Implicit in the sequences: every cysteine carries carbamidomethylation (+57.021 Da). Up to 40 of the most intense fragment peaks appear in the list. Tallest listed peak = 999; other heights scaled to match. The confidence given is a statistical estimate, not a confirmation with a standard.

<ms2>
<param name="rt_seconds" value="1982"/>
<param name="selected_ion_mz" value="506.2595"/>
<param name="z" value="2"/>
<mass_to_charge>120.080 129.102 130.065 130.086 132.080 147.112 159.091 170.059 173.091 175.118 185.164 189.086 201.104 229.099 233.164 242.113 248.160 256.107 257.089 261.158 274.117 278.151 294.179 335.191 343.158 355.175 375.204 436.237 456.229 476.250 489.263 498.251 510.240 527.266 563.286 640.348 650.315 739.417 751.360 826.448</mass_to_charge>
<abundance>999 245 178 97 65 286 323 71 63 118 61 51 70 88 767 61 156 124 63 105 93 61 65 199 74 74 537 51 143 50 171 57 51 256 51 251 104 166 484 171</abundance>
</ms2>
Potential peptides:
1) FITSSTPMK (confidence 99%)
Mods: none
Molecular formula: C45H74N10O14S
Precursor error: -6.1 ppm
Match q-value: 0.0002
Source protein: FAD-dependent oxidoreductase domain-containing protein 1 (Foxred1, Q3TQB2)
Measured neutral mass: 1010.504 Da
Fragment assignments: {"y1 +K": 147.112, "y2 +M": 278.151, "y3 +P": 375.204, "y4 +T": 476.250, "y5 +S": 563.286, "y6 +S": 650.315, "y7 +T": 751.360, "b2 +FI": 261.158, "y1-H2O": 129.102, "y1-NH3": 130.086, "a2": 233.164, "internal-TS": 189.086, "internal-PM-CO": 201.104, "internal-PM": 229.099, "immonium F": 120.080}

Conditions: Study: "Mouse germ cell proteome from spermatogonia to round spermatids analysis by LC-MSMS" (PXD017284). The sample under study is from Mus musculus. Digestion: trypsin. Fragmentation was carried out by HCD, with Q Exactive HF as the instrument.